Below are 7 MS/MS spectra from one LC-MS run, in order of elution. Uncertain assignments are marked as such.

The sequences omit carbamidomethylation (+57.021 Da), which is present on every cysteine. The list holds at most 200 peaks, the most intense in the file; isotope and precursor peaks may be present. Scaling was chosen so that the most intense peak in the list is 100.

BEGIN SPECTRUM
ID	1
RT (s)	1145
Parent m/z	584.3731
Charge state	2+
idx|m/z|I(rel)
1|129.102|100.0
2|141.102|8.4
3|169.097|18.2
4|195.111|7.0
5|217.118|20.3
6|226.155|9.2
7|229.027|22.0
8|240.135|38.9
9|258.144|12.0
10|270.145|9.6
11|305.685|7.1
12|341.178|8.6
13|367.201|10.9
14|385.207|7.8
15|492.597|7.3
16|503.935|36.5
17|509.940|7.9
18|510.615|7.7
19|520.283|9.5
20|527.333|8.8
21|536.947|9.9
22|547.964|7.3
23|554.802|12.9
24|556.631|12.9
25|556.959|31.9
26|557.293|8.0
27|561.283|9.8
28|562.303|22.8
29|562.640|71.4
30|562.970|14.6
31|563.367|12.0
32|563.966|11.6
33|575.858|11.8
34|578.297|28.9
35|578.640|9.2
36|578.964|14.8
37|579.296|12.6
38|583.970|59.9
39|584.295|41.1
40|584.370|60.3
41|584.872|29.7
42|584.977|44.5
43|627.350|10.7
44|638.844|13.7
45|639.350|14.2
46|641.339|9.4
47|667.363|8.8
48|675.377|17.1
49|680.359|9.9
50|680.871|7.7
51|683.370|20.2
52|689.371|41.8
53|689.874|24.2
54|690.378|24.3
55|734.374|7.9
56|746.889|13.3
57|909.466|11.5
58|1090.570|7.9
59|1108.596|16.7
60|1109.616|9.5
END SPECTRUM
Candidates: no confident match

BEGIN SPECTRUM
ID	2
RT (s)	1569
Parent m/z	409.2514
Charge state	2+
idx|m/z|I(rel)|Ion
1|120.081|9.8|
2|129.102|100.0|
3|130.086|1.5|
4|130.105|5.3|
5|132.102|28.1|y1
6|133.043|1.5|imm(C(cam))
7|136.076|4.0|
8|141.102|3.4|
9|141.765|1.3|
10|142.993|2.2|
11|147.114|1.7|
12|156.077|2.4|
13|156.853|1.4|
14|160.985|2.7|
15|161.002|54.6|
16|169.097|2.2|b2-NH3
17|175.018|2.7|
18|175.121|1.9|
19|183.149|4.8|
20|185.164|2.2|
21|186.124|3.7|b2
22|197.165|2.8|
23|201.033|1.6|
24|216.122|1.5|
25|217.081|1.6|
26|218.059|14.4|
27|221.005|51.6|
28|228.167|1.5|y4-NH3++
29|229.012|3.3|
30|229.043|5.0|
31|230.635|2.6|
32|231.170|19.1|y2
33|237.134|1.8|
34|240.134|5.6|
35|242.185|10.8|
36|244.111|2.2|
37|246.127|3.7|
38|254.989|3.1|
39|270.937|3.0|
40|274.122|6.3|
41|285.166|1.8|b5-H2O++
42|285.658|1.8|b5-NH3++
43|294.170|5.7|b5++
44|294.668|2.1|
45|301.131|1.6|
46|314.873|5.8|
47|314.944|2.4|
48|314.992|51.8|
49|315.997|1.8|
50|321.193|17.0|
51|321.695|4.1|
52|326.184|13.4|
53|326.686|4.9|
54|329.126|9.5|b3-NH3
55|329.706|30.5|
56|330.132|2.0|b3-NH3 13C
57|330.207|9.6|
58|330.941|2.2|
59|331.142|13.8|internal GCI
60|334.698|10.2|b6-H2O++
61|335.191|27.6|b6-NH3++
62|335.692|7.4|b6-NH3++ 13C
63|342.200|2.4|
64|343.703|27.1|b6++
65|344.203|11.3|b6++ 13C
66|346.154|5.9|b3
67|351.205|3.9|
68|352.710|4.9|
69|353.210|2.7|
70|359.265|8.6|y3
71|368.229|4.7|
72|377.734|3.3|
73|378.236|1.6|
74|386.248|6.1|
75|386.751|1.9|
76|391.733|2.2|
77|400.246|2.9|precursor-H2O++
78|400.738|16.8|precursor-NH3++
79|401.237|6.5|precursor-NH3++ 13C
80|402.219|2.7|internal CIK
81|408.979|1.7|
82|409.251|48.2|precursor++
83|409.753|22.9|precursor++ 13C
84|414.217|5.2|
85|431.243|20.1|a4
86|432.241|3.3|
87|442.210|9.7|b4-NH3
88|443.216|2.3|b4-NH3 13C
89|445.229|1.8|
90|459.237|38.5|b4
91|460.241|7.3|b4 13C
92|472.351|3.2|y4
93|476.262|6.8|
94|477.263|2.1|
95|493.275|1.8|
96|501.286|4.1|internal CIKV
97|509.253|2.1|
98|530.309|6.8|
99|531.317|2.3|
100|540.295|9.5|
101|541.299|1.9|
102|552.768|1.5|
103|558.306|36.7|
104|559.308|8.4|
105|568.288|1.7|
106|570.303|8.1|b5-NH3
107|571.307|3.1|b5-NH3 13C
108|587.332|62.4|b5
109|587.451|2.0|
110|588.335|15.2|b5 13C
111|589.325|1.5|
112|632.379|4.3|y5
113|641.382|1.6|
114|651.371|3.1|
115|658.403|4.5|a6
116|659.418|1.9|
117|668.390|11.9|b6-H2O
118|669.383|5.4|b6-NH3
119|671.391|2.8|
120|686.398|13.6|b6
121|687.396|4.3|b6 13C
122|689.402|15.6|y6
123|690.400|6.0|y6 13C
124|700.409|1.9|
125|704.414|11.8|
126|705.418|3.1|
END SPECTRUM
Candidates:
  KGCIKVL (good)

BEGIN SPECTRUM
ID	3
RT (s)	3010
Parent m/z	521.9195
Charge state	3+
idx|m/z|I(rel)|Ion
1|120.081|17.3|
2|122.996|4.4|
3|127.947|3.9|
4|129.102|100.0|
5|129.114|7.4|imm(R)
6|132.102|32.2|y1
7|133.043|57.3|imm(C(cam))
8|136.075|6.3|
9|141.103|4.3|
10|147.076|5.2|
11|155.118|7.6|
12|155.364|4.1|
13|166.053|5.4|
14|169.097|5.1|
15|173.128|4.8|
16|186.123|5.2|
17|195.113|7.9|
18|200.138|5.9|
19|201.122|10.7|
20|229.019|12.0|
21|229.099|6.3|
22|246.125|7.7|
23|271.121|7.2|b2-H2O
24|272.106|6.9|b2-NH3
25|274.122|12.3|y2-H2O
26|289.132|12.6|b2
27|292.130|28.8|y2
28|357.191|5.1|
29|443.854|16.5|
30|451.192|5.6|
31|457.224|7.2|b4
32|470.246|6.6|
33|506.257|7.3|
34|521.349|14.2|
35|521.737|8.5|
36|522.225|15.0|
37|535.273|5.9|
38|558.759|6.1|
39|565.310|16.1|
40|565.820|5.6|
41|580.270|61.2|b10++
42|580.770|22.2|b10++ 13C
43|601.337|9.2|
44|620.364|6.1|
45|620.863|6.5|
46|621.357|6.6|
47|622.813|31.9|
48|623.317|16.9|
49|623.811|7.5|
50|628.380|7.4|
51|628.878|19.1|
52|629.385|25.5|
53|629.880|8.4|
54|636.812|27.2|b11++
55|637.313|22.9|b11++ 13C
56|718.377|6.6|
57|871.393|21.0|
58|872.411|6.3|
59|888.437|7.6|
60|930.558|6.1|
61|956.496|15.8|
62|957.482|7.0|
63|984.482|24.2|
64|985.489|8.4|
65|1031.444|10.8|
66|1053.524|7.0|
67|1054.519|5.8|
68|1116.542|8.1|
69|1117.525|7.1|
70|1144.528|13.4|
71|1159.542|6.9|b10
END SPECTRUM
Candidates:
  KCPALRESCGLCL (good)

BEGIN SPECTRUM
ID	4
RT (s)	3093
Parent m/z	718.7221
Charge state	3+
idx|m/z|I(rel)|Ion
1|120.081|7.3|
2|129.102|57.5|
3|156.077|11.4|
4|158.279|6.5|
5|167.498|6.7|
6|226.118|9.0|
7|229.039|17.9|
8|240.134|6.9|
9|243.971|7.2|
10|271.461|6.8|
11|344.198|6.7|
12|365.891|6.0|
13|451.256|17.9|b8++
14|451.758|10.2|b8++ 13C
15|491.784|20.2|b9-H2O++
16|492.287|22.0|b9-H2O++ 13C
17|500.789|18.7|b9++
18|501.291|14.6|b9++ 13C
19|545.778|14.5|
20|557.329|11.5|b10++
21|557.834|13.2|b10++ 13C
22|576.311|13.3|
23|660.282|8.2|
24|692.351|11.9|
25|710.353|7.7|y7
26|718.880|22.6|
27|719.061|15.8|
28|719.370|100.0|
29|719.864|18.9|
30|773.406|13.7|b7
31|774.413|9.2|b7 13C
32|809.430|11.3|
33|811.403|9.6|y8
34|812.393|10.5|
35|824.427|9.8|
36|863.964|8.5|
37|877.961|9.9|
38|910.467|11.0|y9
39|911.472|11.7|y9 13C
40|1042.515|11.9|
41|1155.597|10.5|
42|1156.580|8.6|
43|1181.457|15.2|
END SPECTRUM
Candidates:
  KCRSAGIKVIMVTGDHPITA (good)

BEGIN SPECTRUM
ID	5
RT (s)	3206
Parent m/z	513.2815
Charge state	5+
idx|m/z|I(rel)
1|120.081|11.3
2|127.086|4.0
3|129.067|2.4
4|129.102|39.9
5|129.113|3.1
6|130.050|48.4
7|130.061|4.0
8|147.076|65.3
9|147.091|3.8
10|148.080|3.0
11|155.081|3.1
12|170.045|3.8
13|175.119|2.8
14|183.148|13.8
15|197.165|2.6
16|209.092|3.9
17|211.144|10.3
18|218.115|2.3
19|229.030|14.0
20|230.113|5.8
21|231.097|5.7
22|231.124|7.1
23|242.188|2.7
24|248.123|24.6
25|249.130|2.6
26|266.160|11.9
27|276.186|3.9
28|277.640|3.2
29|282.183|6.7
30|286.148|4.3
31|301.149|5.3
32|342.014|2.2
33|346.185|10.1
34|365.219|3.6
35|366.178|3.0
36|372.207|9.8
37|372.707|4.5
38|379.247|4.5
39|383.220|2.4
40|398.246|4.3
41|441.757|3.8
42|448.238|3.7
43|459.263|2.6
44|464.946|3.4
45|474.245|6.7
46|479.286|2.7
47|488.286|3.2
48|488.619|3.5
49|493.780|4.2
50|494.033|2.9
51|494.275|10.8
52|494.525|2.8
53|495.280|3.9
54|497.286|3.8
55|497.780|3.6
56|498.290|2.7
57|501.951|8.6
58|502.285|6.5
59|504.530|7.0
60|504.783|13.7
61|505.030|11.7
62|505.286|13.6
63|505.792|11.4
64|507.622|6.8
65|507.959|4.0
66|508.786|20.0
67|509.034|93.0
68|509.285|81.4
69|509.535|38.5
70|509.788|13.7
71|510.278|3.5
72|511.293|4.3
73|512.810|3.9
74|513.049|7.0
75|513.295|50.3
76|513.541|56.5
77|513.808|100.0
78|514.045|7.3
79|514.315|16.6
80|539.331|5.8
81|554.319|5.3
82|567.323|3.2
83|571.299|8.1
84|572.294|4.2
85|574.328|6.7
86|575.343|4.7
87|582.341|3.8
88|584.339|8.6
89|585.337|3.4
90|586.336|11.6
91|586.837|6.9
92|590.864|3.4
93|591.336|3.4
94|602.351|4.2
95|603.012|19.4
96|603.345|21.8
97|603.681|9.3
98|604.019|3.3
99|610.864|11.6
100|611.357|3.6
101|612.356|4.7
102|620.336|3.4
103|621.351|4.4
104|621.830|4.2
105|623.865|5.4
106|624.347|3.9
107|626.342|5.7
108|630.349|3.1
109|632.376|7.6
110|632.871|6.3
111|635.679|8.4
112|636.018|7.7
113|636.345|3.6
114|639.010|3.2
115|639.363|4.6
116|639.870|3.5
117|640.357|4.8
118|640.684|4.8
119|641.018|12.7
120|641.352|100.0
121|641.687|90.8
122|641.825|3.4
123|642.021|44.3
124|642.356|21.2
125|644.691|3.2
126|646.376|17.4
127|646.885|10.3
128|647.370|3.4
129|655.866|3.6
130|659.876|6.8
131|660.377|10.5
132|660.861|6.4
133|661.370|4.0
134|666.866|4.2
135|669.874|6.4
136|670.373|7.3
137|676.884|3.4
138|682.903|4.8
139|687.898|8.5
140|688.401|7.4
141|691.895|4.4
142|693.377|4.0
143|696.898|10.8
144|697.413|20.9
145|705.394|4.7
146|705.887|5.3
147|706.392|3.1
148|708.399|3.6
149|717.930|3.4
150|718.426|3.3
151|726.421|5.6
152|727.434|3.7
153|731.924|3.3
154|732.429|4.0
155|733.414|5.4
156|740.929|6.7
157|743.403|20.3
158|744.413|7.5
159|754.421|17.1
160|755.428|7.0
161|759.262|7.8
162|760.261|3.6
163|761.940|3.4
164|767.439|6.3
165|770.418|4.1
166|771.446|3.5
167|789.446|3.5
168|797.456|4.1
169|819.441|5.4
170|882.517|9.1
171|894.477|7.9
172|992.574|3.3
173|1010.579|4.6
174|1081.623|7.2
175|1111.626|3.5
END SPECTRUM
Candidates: no confident match

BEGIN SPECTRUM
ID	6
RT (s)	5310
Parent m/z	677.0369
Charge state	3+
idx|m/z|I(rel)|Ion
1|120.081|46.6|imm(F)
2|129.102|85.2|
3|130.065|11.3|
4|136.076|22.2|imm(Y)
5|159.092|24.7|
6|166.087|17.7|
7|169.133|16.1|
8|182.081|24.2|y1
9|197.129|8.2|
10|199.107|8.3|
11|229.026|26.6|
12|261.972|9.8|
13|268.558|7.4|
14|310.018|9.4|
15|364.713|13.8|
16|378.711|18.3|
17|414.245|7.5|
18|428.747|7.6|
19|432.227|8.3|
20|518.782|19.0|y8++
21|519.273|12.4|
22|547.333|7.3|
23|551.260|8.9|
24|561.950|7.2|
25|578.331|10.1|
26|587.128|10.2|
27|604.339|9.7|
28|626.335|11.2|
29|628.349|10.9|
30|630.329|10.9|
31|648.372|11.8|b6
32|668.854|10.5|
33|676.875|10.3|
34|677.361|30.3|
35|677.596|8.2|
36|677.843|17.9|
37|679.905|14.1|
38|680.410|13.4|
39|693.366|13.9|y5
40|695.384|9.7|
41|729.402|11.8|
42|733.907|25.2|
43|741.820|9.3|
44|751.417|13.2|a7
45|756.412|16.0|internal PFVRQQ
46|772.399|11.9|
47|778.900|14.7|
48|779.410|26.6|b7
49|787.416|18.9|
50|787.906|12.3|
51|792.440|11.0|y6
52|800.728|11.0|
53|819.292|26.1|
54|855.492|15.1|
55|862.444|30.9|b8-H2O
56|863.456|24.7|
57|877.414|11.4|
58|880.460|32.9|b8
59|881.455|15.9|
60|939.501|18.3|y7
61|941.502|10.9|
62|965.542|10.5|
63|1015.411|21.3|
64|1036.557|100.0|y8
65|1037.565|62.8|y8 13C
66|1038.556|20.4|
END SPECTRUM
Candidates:
  KLTAYAMTIPFVRQQVY (firm)

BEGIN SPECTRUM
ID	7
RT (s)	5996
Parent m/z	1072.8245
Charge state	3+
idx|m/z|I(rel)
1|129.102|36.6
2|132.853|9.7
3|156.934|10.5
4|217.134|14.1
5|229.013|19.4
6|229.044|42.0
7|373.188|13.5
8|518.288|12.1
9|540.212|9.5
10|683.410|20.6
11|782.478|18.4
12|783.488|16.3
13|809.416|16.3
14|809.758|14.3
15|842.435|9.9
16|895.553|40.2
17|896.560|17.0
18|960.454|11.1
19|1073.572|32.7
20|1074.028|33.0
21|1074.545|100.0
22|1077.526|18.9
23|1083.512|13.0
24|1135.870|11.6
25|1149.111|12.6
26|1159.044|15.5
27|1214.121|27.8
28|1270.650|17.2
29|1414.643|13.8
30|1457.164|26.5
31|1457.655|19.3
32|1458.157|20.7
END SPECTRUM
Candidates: no confident match

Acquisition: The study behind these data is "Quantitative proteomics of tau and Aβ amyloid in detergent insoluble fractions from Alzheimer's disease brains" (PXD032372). Species sampled: Homo sapiens. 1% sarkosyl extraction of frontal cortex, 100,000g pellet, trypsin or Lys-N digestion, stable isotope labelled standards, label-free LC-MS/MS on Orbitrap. Sample details: material: frontal cortex; clinical group: Alzheimer's disease. Protease: Lys-N. Spectra were acquired by HCD fragmentation; the instrument was Orbitrap Eclipse.